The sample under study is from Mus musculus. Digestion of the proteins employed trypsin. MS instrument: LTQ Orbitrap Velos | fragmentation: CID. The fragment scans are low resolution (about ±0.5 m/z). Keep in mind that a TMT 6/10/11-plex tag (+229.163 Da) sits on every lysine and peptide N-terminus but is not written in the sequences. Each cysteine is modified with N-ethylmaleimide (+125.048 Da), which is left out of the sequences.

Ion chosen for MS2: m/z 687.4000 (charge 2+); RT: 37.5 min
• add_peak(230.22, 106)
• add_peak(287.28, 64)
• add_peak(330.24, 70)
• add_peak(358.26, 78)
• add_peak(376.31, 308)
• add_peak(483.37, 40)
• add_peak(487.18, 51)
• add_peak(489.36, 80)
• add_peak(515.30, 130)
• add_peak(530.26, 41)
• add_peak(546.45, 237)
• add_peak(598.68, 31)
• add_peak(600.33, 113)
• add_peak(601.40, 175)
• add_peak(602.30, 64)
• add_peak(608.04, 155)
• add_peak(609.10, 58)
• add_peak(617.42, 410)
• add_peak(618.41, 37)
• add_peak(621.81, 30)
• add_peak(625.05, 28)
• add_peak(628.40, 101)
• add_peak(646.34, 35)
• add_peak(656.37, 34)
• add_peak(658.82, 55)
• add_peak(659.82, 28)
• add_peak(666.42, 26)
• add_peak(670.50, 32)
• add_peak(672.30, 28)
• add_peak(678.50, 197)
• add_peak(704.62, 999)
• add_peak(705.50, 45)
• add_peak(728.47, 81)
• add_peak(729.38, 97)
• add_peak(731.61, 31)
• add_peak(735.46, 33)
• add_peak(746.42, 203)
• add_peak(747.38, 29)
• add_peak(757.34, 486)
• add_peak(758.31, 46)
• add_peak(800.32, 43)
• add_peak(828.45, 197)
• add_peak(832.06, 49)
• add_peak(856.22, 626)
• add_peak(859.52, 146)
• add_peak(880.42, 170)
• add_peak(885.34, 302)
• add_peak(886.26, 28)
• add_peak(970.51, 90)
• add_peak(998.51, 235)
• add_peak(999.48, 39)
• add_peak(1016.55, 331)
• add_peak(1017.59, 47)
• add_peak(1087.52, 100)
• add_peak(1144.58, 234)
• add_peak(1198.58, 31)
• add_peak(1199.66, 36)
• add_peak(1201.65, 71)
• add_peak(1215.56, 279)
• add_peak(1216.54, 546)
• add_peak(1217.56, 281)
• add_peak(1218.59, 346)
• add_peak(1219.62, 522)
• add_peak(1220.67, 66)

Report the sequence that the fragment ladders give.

Precursor record: m/z 687.4000 | charge 2+ | neutral mass 1372.785 Da.

Stepping through the y ions from the C-terminus, beginning from water plus a proton (19.018):
y1 376.31: +357.29 = K(+229.16)
y2 489.36: +113.05 = L/I
y3 546.45: +57.09 = G
y4 617.42: +70.97 = A
y5 746.42: +129.00 = E
y6 859.52: +113.10 = L/I
y7 1087.52: +228.00 = C(+125.05)
End of the y ladder to MH+: 286.27 = G with the terminal +229.16

From the N-terminus, the b series, with one proton (1.007) as its origin:
b1 287.28: +286.27 = G with the terminal +229.16
b2 515.30: +228.02 = C(+125.05)
b3 628.40: +113.10 = L/I
b4 757.34: +128.94 = E
b5 828.45: +71.11 = A
b6 885.34: +56.89 = G
b7 998.51: +113.17 = L/I
The last b ion falls 357.27 short of MH+ minus water, which corresponds to K(+229.16)

Record: peptide GCLEAGIK, matched; mass 1372.779 Da, calculated. The steps do not tell L from I, so the letters chosen there are not shown by the ladders.

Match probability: 99%
Identified fragments:
287.28: b1
358.26: y1-H2O
376.31: y1
487.18: a2
489.36: y2
515.30: b2
546.45: y3
600.33: a3
617.42: y4
618.41: y4 iso1
628.40: b3
678.50: p-H2O 2+
728.47: y5-H2O
729.38: y5-NH3 or a4
746.42: y5
747.38: y5 iso1
757.34: b4
758.31: b4 iso1
828.45: b5
859.52: y6
885.34: b6
886.26: b6 iso1
970.51: a7
998.51: b7
999.48: b7 iso1
1087.52: y7